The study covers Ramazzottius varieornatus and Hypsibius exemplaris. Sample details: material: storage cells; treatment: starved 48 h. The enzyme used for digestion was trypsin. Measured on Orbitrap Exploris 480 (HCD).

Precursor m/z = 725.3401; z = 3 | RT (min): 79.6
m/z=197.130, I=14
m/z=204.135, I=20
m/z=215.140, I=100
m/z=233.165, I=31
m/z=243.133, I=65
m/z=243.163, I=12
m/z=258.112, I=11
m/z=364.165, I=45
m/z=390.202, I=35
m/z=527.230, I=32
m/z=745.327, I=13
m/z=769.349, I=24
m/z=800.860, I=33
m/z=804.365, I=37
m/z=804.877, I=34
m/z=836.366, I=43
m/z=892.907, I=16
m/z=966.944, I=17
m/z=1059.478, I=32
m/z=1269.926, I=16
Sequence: ELFIAAEGM(ox)HTGQFVYC(cam)GK
Probability: 90%
Intensity explained: 73%; Backbone bonds with an ion: 8 of 18; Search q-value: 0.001
Peaks accounted for: 204.135 (y2); 215.140 (a2); 243.133 (b2); 364.165 (y3); 390.202 (b3); 527.230 (y4); 800.860 (y14++); 804.365 (y15-CH4SO++); 836.366 (y15++); 892.907 (y16++); 1059.478 (y9)